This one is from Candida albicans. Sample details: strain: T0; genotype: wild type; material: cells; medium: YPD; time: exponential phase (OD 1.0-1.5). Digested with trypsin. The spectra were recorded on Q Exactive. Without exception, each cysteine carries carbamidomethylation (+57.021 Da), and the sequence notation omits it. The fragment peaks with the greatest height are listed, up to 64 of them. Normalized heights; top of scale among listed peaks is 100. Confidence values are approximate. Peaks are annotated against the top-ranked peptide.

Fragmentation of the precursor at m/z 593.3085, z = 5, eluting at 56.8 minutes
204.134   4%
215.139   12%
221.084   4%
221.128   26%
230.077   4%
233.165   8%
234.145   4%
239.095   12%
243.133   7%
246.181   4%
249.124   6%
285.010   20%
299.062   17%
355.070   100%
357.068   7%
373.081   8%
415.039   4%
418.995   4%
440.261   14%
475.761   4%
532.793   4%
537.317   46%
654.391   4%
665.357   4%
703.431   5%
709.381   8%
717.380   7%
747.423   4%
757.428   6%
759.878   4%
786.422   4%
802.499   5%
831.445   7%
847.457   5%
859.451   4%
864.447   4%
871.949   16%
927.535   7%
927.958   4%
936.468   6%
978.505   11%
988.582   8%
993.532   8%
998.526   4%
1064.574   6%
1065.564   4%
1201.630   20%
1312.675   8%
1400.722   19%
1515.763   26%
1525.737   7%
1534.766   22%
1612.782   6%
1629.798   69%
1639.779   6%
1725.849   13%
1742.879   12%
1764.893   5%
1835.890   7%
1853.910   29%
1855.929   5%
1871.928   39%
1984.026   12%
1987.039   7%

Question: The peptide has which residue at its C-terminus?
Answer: Lysine [K].

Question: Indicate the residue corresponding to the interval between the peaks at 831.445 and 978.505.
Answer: gap=147.060; residue=phenylalanine (F); residue mass=147.068

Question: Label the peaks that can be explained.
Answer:
m/z 234.145: y2 +SK
m/z 993.532: y8
m/z 1064.574: y9 +A
m/z 532.793: y9++
m/z 1201.630: y10 +H
m/z 665.357: y11++ +Q
m/z 1400.722: y12 +A
m/z 1515.763: y13 +D
m/z 1629.798: y14 +N
m/z 1742.879: y15 +I
m/z 871.949: y15++
m/z 1871.928: y16 +E
m/z 936.468: y16++
m/z 831.445: b7
m/z 978.505: b8 +F
m/z 1312.675: y11-NH3
m/z 1612.782: y14-NH3
m/z 1725.849: y15-NH3
m/z 1853.910: y16-H2O
m/z 927.958: y16-NH3++
m/z 215.139: int IE-CO
m/z 221.128: int TF-CO
m/z 230.077: int ND
m/z 243.133: int IE
m/z 249.124: int TF

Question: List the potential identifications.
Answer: KKNVEMTFIEINDAQHAFVRDELSK
Confidence: 99%